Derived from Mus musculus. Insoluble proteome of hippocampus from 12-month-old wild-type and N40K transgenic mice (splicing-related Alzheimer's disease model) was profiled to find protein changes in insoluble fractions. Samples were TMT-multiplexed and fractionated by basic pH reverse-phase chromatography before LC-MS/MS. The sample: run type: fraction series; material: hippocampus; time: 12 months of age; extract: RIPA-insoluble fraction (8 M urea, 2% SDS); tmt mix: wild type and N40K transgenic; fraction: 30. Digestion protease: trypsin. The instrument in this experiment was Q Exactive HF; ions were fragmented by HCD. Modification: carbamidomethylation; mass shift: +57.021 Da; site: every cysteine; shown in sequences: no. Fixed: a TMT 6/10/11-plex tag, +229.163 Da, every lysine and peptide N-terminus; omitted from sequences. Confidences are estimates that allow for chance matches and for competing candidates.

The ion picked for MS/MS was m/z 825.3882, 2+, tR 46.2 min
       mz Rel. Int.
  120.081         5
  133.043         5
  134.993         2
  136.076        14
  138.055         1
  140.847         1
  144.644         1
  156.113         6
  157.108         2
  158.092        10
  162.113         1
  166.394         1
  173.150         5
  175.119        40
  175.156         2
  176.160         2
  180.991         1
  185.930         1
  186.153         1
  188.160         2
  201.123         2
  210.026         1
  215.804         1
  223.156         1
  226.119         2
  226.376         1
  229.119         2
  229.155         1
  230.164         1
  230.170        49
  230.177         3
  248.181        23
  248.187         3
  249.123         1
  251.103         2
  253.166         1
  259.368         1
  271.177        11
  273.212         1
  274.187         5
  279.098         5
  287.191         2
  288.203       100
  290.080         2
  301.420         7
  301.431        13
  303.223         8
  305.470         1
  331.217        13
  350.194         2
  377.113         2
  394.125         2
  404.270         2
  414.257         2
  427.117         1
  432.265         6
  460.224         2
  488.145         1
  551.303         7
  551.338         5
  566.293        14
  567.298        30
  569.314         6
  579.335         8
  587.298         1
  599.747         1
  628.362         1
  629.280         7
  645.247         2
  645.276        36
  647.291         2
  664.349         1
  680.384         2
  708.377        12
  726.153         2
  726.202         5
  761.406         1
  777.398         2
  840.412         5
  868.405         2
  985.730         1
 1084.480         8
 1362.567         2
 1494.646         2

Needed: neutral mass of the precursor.
1648.762 Da. Working: subtract the proton mass 1.00728 from the m/z, then multiply by 2.

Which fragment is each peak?
175.119  y1 +R
288.203  y2 +L
566.293  y4 +YD
331.217  b1 +T
432.265  b2 +T
579.335  b3 +F
708.377  b4 +E
868.405  b5 +C
1084.480  b7 +TD
1362.567  b9 +YD
157.108  y1-H2O
158.092  y1-NH3
271.177  y2-NH3
414.257  b2-H2O
303.223  a1
404.270  a2
551.338  a3
680.384  a4
840.412  a5
201.123  int DL-CO
229.119  int DL
249.123  int TF
251.103  int DY-CO
279.098  int DY
290.080  int EC
377.113  int CTD
394.125  int DYD
120.081  Imm-F
133.043  Imm-C(cam)
136.076  Imm-Y
230.170  cleaved tag

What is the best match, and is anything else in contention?
TTFECTDYDLR
Conf.: 0.99

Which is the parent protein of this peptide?
Transcription termination factor 2, mitochondrial (Mterf2, Q8BKY8), residues 272 to 282.

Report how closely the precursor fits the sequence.
Taking 825.3876 as the calculated m/z, the error equals +0.8 ppm.